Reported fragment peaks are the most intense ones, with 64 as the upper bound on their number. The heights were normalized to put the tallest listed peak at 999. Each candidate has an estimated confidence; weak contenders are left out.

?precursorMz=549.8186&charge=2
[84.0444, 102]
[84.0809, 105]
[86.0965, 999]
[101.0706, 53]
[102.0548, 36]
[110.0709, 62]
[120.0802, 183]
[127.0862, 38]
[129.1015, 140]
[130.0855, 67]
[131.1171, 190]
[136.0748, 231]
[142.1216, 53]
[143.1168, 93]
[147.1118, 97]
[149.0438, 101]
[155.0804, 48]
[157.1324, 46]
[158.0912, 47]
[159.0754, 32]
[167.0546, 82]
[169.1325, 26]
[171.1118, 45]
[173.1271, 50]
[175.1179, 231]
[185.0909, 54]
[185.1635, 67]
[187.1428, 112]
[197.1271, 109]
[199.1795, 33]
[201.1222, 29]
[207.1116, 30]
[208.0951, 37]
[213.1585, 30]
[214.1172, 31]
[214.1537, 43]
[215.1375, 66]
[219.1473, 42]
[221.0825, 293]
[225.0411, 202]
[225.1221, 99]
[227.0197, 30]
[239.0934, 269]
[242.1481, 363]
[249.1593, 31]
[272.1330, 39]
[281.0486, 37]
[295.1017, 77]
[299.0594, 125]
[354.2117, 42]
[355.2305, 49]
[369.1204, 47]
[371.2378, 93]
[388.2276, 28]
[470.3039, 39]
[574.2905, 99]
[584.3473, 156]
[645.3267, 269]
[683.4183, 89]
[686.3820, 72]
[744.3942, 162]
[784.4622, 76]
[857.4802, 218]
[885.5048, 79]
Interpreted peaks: 84.0444 [imm E-H2O] | 86.0965 [imm L/I] | 101.0706 [imm Q] | 102.0548 [imm E] | 158.0912 [y1-NH3] | 175.1179 [y1] | 214.1537 [a2] | 225.1221 [b2-NH3] | 242.1481 [b2] | 272.1330 [y2-NH3] | 355.2305 [b3] | 388.2276 [y3] | 574.2905 [y5] | 645.3267 [y6] | 744.3942 [y7] | 857.4802 [y8]
Assignment: LQLVAGEVNR
Estimated probability: 99%
Formula: C47H83N15O15 | Calculated mass: 1097.6193 Da | Error: +3.0 ppm | Share of listed intensity explained: 41% | Backbone bonds with an ion: 6 of 9 | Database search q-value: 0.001 | Precursor neutral mass: 1097.623 Da | Residues whose order the peaks leave open: L1-Q2, G6-E7, V8-N9

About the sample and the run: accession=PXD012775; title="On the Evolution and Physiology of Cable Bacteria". The sample comes from Candidatus Electronema. Recorded for this sample: material: freshwater sediment enrichment lysate. Peptides were produced with trypsin as the protease. Run on Q Exactive. Peaks come from MaxQuant's processed lists, in which most multiply charged fragments are given as 1+.